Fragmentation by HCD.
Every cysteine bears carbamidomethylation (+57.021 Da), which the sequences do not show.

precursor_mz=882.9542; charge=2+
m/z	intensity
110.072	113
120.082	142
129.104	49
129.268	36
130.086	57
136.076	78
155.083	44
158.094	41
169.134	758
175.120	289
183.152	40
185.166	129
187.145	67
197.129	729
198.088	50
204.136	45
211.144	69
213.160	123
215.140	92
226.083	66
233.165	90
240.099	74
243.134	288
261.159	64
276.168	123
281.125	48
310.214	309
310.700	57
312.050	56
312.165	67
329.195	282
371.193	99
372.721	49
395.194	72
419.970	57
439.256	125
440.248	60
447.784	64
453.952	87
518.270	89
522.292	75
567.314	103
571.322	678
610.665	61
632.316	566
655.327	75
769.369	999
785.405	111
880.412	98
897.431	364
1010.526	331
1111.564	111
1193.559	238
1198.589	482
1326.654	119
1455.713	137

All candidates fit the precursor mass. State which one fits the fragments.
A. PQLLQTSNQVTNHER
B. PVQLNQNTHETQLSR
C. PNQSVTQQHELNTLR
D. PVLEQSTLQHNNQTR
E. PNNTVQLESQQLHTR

The peptide is PVLEQSTLQHNNQTR (D).

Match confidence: secure
Peak annotations:
m/z 110.072: imm H
m/z 158.094: y1-NH3
m/z 169.134: a2
m/z 175.120: y1
m/z 185.166: internal VL-CO
m/z 187.145: internal TL-CO
m/z 197.129: b2
m/z 213.160: internal VL
m/z 215.140: internal TL
m/z 243.134: internal LE
m/z 276.168: y2
m/z 310.214: b3
m/z 371.193: internal LEQ
m/z 439.256: b4
m/z 518.270: y4
m/z 567.314: b5
m/z 632.316: y5
m/z 655.327: y11-NH3++
m/z 769.369: y6
m/z 880.412: y7-NH3
m/z 897.431: y7
m/z 1010.526: y8
m/z 1111.564: y9
m/z 1198.589: y10
m/z 1326.654: y11
m/z 1455.713: y12